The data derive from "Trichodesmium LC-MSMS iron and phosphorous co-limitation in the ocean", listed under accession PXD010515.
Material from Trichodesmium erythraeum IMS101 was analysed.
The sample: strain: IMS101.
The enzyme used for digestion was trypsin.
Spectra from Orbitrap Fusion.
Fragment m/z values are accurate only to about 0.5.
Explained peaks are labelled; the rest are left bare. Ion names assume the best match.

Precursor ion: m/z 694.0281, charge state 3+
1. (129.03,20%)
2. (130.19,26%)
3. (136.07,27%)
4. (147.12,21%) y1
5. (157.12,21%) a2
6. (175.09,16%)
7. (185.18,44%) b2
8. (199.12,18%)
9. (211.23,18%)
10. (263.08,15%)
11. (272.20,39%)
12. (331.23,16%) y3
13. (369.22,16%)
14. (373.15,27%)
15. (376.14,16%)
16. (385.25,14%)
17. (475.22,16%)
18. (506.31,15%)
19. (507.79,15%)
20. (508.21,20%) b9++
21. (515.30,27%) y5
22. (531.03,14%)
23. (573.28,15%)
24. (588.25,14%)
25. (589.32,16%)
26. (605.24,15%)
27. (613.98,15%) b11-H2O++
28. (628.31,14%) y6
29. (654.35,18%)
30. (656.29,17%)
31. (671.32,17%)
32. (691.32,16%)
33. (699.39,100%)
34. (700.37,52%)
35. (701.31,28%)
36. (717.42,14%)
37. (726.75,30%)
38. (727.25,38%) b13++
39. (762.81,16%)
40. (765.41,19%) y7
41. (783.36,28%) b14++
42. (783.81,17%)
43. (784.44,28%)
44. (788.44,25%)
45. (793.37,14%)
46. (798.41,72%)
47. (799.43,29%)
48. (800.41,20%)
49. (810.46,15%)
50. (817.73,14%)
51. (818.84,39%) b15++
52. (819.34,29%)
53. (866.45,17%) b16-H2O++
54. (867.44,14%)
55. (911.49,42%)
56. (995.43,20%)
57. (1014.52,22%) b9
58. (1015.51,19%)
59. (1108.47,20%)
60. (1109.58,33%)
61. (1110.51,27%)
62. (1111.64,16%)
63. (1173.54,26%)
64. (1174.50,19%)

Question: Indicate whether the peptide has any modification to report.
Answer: Yes, this peptide carries carbamidomethylation on C4 and carbamidomethylation on C5.

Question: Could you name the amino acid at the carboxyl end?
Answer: Lysine (K)

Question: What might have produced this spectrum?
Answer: LAAC(+57.02)C(+57.02)HVTTETAHLAIALK (99%)

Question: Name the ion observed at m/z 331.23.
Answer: The peak at m/z 331.23 comes from y3, that is, the last 3 residues (ALK), charge 1+.